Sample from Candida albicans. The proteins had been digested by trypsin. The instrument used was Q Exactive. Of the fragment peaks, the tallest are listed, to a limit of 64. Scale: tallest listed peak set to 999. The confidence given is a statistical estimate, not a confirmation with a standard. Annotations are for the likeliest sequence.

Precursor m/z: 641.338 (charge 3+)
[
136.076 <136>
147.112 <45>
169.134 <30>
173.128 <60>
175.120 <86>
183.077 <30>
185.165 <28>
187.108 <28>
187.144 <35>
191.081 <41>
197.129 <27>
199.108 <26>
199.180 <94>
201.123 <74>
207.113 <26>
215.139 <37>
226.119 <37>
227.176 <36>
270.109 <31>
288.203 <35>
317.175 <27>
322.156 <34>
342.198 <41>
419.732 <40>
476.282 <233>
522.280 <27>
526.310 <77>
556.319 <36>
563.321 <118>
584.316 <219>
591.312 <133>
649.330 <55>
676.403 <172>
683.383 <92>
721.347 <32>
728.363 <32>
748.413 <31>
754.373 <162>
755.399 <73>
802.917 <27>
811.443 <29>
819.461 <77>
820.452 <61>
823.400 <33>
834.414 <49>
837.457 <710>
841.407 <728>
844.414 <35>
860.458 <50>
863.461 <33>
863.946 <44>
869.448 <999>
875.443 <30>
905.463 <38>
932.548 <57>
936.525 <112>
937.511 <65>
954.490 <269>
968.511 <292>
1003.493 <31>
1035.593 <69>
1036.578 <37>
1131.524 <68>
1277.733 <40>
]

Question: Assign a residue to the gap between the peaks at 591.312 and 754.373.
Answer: The residue mass of tyrosine (Y) is 163.063, which matches the gap of 163.061.

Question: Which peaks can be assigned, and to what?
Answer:
136.076: imm. Y
173.128: LS-CO internal
175.120: y1
187.144: LT-CO internal
197.129: LT-H2O internal
201.123: LS internal
215.139: LT internal
342.198: b6^2
476.282: y4
556.319: a5
584.316: b5
591.312: y5
683.383: b6
754.373: y6
823.400: y7-H2O
841.407: y7
869.448: b8
954.490: y8
968.511: b9

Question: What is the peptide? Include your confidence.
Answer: IRANEVADVLSYDSLTR
Assignment confidence: 0.99

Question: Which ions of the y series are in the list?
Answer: y1, y4, y5, y6, y7 and y8.

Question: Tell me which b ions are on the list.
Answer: b5, b6, b8 and b9.